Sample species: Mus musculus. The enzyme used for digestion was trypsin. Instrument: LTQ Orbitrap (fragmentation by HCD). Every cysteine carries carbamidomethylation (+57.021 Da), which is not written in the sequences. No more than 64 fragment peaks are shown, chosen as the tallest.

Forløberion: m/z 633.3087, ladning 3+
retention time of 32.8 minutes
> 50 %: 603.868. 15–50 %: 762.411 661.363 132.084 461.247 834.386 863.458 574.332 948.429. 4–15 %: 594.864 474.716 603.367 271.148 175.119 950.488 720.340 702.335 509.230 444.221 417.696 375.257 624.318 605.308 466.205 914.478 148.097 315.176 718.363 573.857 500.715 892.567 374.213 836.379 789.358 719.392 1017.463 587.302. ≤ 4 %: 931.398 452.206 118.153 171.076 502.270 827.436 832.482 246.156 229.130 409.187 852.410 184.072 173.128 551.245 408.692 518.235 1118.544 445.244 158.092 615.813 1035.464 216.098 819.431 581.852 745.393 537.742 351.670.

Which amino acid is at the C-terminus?
Arginine, symbol R.

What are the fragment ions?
{"175.119": "y1", "246.156": "y2", "374.213": "y3", "461.247": "y4", "574.332": "y5", "661.363": "y6", "762.411": "y7", "863.458": "y8", "950.488": "y9", "445.244": "b3", "502.270": "b4", "720.340": "b6", "834.386": "b7", "417.696": "b7^2", "948.429": "b8", "474.716": "b8^2", "1035.464": "b9", "518.235": "b9^2", "158.092": "y1-NH3", "229.130": "y2-NH3", "444.221": "y4-NH3", "702.335": "b6-H2O", "351.670": "b6-H2O^2", "408.692": "b7-H2O^2", "409.187": "b7-NH3^2", "931.398": "b8-NH3", "466.205": "b8-NH3^2", "509.230": "b9-H2O^2", "132.084": "a1", "216.098": "int(SQ)"}

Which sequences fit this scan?
[Dimethyl]-MK[Dimethyl]EGMSNNSTTSISQAR, strong, 90%